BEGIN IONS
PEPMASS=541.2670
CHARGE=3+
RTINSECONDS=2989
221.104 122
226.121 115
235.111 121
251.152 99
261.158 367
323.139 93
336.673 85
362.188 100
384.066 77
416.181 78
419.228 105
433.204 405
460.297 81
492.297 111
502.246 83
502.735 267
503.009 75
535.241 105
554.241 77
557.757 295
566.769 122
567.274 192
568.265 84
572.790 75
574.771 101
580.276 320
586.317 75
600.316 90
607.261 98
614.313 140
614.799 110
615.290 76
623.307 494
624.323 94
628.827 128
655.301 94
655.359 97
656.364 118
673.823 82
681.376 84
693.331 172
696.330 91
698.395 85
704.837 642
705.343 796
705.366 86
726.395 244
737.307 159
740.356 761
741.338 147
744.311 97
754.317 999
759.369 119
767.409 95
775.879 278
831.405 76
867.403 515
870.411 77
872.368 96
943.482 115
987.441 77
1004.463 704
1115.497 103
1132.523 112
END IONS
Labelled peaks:
- y2 +NK, 261.158
- y4 +GD, 433.204
- y5 +F, 580.276
- y6 +C[+71.0371], 754.317
- y7 +L, 867.403
- y8 +H, 1004.463
- y8²⁺, 502.735
- y9 +Q, 1132.523
- y9²⁺, 566.769
- y10²⁺ +L, 623.307
- y11²⁺ +Y, 704.837
- y12²⁺ +A, 740.356
- y13²⁺ +A, 775.879
- y4-NH3, 416.181
- y8-NH3, 987.441
- y9-NH3, 1115.497
- y9-H2O²⁺, 557.757
- y11-NH3²⁺, 696.330
- b6-H2O, 600.316
- b11-H2O²⁺, 614.799
- b11-NH3²⁺, 615.290
- internal HL, 251.152
- internal AAYL, 419.228
- internal LQHL, 492.297
- y11²⁺ 13C, 705.343
Matches:
1. AAAYLQHLC[+71.0371]FGDNK - 99%
Mods: propionamide on C9
Cleavages seen: 11 of 13
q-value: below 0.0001
Observed mass: 1620.779 Da
Cleavage: one end was not made by the enzyme

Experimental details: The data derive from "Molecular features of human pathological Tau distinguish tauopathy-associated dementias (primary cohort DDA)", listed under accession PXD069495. Organism of origin: Homo sapiens. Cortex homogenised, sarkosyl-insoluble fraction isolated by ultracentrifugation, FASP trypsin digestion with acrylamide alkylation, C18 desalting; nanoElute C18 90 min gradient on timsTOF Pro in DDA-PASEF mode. Sample conditions: material: cerebral cortex; clinical group: chronic traumatic encephalopathy; extract: sarkosyl-insoluble fraction. The protease used was trypsin. The peptides were measured on timsTOF Pro.